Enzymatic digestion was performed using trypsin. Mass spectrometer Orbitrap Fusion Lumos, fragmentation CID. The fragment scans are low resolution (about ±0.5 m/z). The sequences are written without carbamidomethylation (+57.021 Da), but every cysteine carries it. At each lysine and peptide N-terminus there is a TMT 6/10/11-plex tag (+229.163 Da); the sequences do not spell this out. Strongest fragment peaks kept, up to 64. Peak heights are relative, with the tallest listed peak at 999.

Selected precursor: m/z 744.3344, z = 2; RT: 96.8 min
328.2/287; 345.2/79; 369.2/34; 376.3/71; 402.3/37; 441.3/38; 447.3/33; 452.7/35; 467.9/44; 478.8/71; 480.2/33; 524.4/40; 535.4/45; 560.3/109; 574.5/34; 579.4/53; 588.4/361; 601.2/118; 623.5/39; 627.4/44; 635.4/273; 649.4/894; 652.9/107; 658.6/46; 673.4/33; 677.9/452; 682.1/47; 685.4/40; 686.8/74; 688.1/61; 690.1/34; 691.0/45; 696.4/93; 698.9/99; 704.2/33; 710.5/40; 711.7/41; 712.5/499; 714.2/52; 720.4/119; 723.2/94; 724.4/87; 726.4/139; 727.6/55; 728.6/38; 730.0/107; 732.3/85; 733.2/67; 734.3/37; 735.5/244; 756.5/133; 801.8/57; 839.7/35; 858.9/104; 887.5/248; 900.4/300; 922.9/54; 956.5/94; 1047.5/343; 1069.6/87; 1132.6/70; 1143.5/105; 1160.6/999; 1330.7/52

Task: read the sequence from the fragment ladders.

The precursor m/z of 744.3344 at charge 2+ translates to a neutral mass of 1486.654 Da.

y series, C-terminal end first, starting from the mass of water plus a proton (19.018):
y ion 328.2: +309.2 = a gap, not read here
y ion 441.3: +113.1 = L/I
y ion 601.2: +159.9 = C(+57.02)
y ion 732.3: +131.1 = M
y ion 900.4: +168.1 = maybe A + P; order not shown
y ion 1143.5: +243.1 = maybe D + Q, or E + N, or G + W, or R + S; order not shown
Remaining mass between the last y ion and MH+: 344.2 = D with the terminal +229.16

b ions in order from the N-terminus, measured from a proton (1.007):
b1 345.2: +344.2 = D with the terminal +229.16
b2 402.3: +57.1 = G
b3 588.4: +186.1 = W
b4 685.4: +97.0 = P
b5 756.5: +71.1 = A
b6 887.5: +131.0 = M
b7 1047.5: +160.0 = C(+57.02)
b8 1160.6: +113.1 = L/I
From the last b ion up to MH+ less water: 309.1 = a gap, not read here

These singly charged ions give only part of the sequence: DGWPAMCL<309.2>. I and L are not distinguished.

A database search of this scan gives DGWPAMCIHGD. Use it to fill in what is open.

The gap of 309.2 is HGD, calculated 309.107.
Its calculated mass is 1486.654 Da, and the precursor gives 1486.654.

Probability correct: 0.99
Peak identities: 1160.6 -> b8, 649.4 -> b9 2+, 677.9 -> b10 2+, 588.4 -> b3, 1047.5 -> b7, 900.4 -> y8, 328.2 -> y3, 887.5 -> b6, 735.5 -> prec-H2O 2+, 756.5 -> b5, 601.2 -> y5, 560.3 -> a3, 1143.5 -> y10, 732.3 -> y6, 345.2 -> b1, 1132.6 -> a8, 685.4 -> b4, 441.3 -> y4, 402.3 -> b2